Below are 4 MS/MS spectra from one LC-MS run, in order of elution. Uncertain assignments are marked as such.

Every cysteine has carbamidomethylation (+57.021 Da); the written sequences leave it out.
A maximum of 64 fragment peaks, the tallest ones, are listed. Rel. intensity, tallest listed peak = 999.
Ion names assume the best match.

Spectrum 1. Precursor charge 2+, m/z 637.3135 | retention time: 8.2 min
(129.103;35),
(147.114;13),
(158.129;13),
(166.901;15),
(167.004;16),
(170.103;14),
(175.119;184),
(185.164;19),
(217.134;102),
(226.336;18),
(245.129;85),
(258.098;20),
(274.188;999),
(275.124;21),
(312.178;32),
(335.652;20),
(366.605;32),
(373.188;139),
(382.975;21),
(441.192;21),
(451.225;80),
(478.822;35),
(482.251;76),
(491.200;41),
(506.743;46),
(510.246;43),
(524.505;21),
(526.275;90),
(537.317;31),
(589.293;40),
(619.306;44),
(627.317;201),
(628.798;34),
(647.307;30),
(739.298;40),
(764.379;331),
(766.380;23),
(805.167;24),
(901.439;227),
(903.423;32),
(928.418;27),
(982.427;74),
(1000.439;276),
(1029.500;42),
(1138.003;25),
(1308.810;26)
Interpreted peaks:
y1 +R	175.119
y2 +V	274.188
y4 +HD	526.275
y5 +T	627.317
y6 +H	764.379
y7 +H	901.439
y7++	451.225
y8 +Q	1029.500
b2 +PF	245.129
b3 +Q	373.188
b4 +H	510.246
b5 +H	647.307
b8 +THD	1000.439
y8-NH3++	506.743
b8-H2O	982.427
a2	217.134
a4	482.251
a5	619.306
prec-NH3++	628.798
internal-HH	275.124
internal-HTHD	491.200
ID: PFQHHTHDVR (0.99)
Calculated mass: 1272.6112 Da; Share of listed intensity explained: 84%; Taxon: Homo sapiens; Residues the ladder does not order: P1-F2, H7-D8

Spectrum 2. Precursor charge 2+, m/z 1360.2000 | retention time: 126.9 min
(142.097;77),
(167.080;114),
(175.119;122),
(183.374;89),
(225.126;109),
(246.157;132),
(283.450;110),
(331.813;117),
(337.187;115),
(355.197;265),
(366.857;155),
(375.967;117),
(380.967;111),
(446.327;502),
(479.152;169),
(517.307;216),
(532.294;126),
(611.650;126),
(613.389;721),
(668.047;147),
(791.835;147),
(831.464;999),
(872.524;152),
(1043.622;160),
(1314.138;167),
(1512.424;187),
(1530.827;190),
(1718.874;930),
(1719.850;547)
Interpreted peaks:
y1 +R	175.119
y2 +A	246.157
y5 +GTI	517.307
y8 +SNL	831.464
y10 +LV	1043.622
y14	1530.827
y16 +GM	1718.874
b4-H2O	355.197
ID: GTITIQ(+0.98)DTGIGMTQEELVSNLGTIAR (0.55); or GTITIQDTGIGMTQEELVSNLGTIAR with an M+1 precursor (0.30)
Taxon: Homo sapiens

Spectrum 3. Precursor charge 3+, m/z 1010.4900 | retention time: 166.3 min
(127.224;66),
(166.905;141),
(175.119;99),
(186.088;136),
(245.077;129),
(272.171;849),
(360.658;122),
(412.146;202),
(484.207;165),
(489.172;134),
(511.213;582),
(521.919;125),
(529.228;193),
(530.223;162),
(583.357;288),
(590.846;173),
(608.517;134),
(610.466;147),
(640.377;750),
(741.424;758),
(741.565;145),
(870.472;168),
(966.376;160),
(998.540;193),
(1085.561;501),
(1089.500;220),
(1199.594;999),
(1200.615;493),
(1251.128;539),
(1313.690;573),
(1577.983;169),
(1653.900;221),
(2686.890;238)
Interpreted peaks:
y1 +R	175.119
y2 +P	272.171
y5 +PTL	583.357
y6 +G	640.377
y7 +T	741.424
y8 +E	870.472
y9 +Q	998.540
y10 +S	1085.561
y11 +N	1199.594
y15	1653.900
b2 +ED	245.077
b5 +ANV	529.228
b4-H2O	412.146
b5-H2O	511.213
internal-AN	186.088
ID: EDANVFASAMMHALEVLNSQETGPTLPR with an M+1 precursor (0.75); or EDANVFASAMMHALEVLN(+0.98)SQETGPTLPR (0.15)
Taxon: Homo sapiens

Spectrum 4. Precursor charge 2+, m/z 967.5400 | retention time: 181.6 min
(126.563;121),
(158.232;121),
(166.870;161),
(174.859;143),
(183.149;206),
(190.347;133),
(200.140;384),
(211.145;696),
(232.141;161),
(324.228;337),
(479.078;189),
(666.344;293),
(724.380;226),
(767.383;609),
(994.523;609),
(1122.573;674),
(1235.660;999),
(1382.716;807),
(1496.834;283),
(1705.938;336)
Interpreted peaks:
y2 +GR	232.141
y6	666.344
y7 +T	767.383
y9 +NI	994.523
y10 +Q	1122.573
y11 +L	1235.660
y12 +F	1382.716
y15 +PLL	1705.938
a2	200.140
internal-IP-CO	183.149
internal-IP	211.145
internal-IPL	324.228
ID: NIPLLFLQNITGFMVGR with an M+1 precursor (0.75); or N(+0.98)IPLLFLQNITGFMVGR (0.15)
Taxon: Homo sapiens

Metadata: The sample was obtained from Homo sapiens. Conditions of this sample: strain: HEK293; material: cells; dose: 25 µg peptide. Proteins were subjected to digestion with trypsin. Fragmentation technique: HCD.